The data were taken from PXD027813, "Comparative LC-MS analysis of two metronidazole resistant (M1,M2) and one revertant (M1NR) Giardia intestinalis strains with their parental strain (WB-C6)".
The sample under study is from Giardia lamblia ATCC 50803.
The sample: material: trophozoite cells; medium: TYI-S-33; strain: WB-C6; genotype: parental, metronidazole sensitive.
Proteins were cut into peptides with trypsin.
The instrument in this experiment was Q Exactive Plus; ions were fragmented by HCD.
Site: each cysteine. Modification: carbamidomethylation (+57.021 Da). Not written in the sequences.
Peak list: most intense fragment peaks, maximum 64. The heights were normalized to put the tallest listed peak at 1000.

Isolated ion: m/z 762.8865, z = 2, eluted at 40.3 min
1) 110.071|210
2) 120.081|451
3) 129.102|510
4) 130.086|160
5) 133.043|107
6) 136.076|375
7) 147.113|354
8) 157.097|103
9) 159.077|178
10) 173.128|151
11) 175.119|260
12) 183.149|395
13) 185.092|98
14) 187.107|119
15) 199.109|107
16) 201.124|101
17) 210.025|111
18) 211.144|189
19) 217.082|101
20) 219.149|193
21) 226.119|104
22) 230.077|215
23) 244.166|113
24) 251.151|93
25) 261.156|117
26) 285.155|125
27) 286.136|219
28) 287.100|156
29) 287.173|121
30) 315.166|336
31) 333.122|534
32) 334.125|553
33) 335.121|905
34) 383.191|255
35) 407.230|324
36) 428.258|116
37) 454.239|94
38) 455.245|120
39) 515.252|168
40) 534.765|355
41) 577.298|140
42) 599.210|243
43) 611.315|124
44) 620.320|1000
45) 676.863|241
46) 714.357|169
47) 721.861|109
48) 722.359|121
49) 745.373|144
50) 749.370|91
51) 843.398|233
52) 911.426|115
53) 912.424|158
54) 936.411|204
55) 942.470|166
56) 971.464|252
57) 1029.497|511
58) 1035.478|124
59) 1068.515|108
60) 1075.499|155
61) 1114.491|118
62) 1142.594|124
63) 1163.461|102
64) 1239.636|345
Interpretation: GDLPISVEHTASGNK
ID confidence: 0.99
PTMs: none
Chemical formula: C64H105N19O24
Precursor mass error: +0.3 ppm
Cleavages seen: 10 of 14
Protein match: Parkin co-regulated protein (GL50803_0015455, A8BDI0)
Residues: 61-75
Neutral mass: 1523.758 Da
Residues the ladder does not order: G1-D2, T10-G13
Peaks accounted for: y12 2+ = 620.32 | y10 = 1029.50 | y1-H2O = 129.10 | y1 = 147.11 | y12 = 1239.64 | b4 = 383.19 | y13 2+ = 676.86 | y8 = 843.40 | b3 = 286.14 | H immonium = 110.07 | y7 = 714.36 | y10 2+ = 515.25 | y9 = 942.47 | y1-NH3 = 130.09 | y6 = 577.30 | y11 = 1142.59 | y12-H2O 2+ = 611.32 | y2 = 261.16